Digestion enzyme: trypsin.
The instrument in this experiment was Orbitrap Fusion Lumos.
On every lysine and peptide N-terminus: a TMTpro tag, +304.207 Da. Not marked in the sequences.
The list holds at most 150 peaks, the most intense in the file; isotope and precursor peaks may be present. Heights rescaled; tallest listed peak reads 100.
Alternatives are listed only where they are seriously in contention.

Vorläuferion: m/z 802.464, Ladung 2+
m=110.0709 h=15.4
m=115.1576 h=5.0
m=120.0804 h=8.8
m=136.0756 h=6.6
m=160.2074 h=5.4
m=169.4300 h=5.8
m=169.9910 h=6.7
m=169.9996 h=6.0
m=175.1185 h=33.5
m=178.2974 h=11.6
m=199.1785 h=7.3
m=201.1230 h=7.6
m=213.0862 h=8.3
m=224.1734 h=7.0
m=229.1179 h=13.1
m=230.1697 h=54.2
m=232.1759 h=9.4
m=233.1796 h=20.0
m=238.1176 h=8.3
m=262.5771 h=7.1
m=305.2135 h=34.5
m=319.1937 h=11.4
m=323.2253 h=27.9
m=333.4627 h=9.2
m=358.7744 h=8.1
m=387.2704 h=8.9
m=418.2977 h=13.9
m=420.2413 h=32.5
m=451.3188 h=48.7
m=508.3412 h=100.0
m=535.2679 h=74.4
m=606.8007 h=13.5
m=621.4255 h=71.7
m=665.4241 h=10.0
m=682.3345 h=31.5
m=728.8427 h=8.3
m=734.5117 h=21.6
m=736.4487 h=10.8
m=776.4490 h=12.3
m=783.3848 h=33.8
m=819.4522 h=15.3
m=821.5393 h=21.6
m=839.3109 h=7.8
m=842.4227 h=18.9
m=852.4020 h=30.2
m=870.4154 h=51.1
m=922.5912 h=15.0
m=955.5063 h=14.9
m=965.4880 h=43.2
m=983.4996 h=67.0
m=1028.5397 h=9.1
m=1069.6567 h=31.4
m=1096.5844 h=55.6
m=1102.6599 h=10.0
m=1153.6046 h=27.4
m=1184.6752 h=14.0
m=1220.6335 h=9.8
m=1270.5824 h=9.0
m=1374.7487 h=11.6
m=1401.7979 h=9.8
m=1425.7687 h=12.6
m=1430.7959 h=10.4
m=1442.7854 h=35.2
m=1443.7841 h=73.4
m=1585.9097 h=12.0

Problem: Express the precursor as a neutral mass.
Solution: Applying (m/z − 1.00728) × 2 yields 1602.913 Da.

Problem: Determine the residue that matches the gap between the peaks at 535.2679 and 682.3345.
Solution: Taking the difference yields 147.0666, in agreement with phenylalanine (F), residue mass 147.0684.

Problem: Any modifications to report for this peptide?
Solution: No, nothing to report.

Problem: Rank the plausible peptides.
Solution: DDFTSIIGK (confidence 0.99)

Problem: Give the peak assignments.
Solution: 508.3412 (y2+), 535.2679 (b2+), 621.4255 (y3+), 983.4996 (b6+), 1096.5844 (b7+), 870.4154 (b5+), 451.3188 (y1+), 965.4880 (b6-H2O+), 305.2135 (intact tag), 783.3848 (b4+), 420.2413 (b1+), 682.3345 (b3+), 1069.6567 (y7+), 852.4020 (b5-H2O+), 1153.6046 (b8+), 821.5393 (y5+), 734.5117 (y4+), 842.4227 (a5+), 922.5912 (y6+), 955.5063 (a6+), 1184.6752 (y8+), 120.0804 (imm F), 201.1230 (int SI)